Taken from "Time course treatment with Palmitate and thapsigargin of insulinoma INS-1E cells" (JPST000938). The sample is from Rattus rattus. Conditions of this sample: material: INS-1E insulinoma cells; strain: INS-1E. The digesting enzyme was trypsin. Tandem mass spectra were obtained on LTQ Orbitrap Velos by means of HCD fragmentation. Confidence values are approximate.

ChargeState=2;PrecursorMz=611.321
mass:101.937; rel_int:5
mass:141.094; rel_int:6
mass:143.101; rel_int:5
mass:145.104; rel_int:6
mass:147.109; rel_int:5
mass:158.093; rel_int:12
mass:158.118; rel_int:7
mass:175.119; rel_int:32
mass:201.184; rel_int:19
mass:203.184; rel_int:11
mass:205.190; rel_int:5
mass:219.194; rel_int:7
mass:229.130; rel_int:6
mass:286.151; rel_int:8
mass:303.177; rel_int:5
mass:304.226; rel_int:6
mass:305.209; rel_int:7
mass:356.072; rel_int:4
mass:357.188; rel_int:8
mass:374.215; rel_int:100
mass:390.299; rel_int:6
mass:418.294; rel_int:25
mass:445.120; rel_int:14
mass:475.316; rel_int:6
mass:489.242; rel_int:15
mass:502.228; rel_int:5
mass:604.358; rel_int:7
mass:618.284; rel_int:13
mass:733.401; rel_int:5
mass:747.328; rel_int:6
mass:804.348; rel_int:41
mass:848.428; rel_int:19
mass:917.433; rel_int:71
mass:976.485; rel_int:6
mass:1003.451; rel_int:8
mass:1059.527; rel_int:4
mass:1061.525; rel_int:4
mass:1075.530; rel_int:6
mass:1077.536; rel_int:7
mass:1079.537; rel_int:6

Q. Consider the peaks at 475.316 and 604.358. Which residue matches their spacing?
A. They sit 129.042 apart, and that matches glutamate (E) (residue mass 129.043).

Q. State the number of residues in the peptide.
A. 9 residues.

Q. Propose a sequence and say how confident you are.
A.
  (itraq8)-LGEEDAGAR (confident, 99%)

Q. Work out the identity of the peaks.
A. 175.119 y1, 303.177 y3, 374.215 y4, 489.242 y5, 618.284 y6, 747.328 y7, 804.348 y8, 418.294 b1, 475.316 b2, 604.358 b3, 733.401 b4, 848.428 b5, 976.485 b7, 158.093 y1-NH3, 229.130 y2-NH3, 286.151 y3-NH3, 357.188 y4-NH3, 390.299 a1, 305.209 whole tag

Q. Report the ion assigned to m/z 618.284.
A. Ion: y6. m/z: 618.284. Corresponds to the last 6 residues (EDAGAR), charge 1+.

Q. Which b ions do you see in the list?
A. b1, b2, b3, b4, b5 and b7.

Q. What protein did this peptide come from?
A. Myosin heavy chain 14 (Myh14, A0A8I6A9A3, Rattus norvegicus), residues 1863 to 1871.